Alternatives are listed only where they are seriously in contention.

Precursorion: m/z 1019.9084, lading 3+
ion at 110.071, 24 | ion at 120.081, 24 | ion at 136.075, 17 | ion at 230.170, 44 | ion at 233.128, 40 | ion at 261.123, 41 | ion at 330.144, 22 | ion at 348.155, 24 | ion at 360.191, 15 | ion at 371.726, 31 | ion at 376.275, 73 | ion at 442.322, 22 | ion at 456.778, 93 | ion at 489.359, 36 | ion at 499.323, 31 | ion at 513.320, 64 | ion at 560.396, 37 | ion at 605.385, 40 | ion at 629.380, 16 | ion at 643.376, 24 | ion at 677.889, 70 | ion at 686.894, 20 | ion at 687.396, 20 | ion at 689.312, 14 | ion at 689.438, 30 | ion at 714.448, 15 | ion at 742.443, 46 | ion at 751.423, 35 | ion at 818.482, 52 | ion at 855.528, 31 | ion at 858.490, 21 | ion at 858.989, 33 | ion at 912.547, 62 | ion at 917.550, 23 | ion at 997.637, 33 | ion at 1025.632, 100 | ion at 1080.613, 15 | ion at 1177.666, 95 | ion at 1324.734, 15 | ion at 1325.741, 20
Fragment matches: b7 1025.632, y8 1177.666, b6^2+ 456.778, y1 376.275, b10-18^2+ 677.889, b7^2+ 513.320, b6 912.547, y5 818.482, b4 742.443, intact tag 230.170, internal PY 261.123, internal PY-28 233.128, b3 605.385, y3 560.396, y2 489.359, b11-18^2+ 751.423, a7 997.637, b13-18^2+ iso1 858.989, b4^2+ 371.726, b5 855.528, y4 689.438, internal PYS 348.155, imm H 110.071, imm F 120.081, b9^2+ 643.376, y6 917.550, b2 442.322, internal PYS-18 330.144, b13-18^2+ 858.490, y9 iso1 1325.741, b10^2+ iso1 687.396, b10^2+ 686.894, imm Y 136.075, y9 1324.734, y7 1080.613, internal PYV 360.191, a4 714.448, internal PYVEEA 689.312
Leading candidate: [TMT6plex]-LVYHLGLPYSFLTFPYVEEAIK[TMT6plex] (high, 99%)
Molecular formula: C145[13C]8H227N27[15N]2O36
Calculated monoisotopic mass: 3056.7033 Da
Cleavages seen: 17 of 21
From protein: Selenoprotein P (Selenop, P70274)
Position in protein: 143-164

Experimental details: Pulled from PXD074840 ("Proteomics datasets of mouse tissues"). Origin (species): Mus musculus. Sample conditions: strain: C57BL/6N; sex: male and female mixed in TMT set. Proteins were digested with trypsin. Recorded with HCD fragmentation (instrument: Orbitrap Exploris 240).